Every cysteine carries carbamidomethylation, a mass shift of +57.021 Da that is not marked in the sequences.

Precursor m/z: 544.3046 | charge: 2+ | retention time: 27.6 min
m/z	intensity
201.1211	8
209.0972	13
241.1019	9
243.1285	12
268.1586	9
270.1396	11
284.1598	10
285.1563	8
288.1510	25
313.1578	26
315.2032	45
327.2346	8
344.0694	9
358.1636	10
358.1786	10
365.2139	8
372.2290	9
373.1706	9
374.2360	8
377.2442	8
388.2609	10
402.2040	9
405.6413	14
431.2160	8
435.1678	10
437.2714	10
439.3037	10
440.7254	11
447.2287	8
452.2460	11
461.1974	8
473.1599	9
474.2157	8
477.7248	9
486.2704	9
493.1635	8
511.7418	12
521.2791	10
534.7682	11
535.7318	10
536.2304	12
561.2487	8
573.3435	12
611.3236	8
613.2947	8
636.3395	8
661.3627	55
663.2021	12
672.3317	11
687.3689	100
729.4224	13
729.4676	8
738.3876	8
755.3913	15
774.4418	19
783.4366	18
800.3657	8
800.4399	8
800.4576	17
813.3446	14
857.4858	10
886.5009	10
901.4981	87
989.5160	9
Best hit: SVTLDGVTPAK
Probability correct: 0.90
Next best: none found
Elemental formula: C47H82N12O17 | Monoisotopic mass: 1086.5921 Da | Intensity explained: 36% | Backbone bonds with an ion: 4 of 10 | Protein match: Uncharacterized protein (CCNA_00728, A0A0H3C6F9) | Taxon: Caulobacter vibrioides | Order not shown by the fragments: S1-V2, D5-T8, P9-K11
Assigned peaks: 687.3689 y7 | 901.4981 y9 | 315.2032 y3 | 288.1510 b3 | 783.4366 y8-NH3 | 800.4576 y8 | 755.3913 b8-H2O | 270.1396 b3-H2O | 373.1706 internal DGVT | 201.1211 y2-NH3

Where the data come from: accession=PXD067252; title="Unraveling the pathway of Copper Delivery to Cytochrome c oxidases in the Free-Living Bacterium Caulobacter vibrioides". The sample under study is from Caulobacter vibrioides NA1000. The sample: strain: NA1000; material: whole cells. The peptides result from digestion with trypsin. Source instrument: timsTOF Pro.